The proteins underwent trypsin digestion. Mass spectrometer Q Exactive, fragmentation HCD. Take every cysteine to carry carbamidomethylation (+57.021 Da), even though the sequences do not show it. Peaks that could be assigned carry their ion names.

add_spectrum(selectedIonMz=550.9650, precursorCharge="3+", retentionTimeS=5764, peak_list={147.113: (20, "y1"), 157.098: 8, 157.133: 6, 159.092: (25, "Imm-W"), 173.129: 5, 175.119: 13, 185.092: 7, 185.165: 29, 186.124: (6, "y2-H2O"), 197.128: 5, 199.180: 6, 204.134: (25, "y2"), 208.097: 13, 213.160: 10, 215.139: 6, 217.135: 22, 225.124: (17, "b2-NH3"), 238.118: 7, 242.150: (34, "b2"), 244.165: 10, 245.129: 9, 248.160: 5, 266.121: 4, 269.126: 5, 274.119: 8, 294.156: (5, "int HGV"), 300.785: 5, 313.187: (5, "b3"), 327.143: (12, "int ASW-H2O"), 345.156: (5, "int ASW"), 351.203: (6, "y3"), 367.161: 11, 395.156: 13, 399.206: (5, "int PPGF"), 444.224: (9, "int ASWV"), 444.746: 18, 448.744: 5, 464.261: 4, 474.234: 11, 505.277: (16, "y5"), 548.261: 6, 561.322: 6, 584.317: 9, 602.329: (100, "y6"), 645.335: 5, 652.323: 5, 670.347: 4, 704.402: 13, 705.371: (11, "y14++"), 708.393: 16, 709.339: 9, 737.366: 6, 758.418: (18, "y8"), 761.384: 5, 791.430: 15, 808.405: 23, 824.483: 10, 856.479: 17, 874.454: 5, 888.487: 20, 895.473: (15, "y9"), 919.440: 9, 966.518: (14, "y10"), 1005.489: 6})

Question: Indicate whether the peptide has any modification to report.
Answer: None to report.

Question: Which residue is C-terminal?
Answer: Lysine (K)

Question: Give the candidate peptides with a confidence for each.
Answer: LQASWVAHGVPPGFGK [high]

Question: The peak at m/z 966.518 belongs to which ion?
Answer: The m/z 966.518 peak is y10, meaning the last 10 residues (AHGVPPGFGK), charge 1+.

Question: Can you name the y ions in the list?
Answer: y1, y2, y3, y5, y6, y8, y9, y10 and y14.

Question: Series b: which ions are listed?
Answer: b2 and b3.